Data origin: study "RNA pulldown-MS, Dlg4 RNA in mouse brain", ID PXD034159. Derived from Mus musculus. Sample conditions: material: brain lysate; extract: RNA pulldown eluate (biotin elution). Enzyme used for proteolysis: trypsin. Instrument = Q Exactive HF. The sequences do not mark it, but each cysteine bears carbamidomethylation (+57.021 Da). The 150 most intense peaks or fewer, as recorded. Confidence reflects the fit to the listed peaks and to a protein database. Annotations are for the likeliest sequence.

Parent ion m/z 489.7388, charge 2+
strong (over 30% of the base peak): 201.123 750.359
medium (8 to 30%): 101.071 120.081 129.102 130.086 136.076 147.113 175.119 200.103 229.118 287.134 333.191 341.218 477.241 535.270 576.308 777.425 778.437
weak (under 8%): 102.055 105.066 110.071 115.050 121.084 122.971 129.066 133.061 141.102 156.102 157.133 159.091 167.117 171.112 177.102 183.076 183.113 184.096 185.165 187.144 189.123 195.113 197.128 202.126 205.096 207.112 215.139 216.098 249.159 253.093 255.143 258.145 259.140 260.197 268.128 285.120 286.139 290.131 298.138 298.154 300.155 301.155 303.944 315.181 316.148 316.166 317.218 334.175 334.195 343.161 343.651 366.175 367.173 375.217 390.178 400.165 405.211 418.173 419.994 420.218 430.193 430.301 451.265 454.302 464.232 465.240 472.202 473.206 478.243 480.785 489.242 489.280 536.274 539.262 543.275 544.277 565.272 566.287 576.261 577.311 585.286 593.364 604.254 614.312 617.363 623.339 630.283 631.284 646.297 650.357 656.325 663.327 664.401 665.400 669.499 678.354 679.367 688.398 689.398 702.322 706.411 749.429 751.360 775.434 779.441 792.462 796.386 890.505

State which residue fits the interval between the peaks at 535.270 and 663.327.
The difference is 128.057, which corresponds to glutamine (Q), residue mass 128.059.

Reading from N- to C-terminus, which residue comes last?
Lysine, K.

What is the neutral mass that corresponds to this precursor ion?
977.463 Da, where the mass equals 2 times (m/z − 1.00728).

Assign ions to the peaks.
imm Q at 101.07; y1-H2O at 129.10; y1-NH3 at 130.09; y1 at 147.11; imm W at 159.09; int(QA) at 200.10; a2 at 201.12; a2 isotope at 202.13; int(SQ) at 216.10; b2 at 229.12; int(SQA) at 287.13; b3-H2O at 298.14; y2-H2O at 315.18; b3 at 316.15; y2-NH3 at 316.17; y2 at 333.19; y2 isotope at 334.20; y6-NH3++ at 367.17; int(SQAM) at 418.17; y3 at 464.23; y3 isotope at 465.24; y4 at 535.27; y4 isotope at 536.27; y5 at 663.33; y6 at 750.36; y6 isotope at 751.36

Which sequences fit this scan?
DLSQAMWK [0.99]

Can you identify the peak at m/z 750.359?
The ion at m/z 750.359 is y6, corresponding to the last 6 residues (SQAMWK), charge 1+.

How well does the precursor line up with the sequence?
From the calculated m/z, 489.7393, an error of -1.0 ppm follows.

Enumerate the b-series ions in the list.
b2 and b3.

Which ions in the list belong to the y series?
y1, y2, y3, y4, y5 and y6.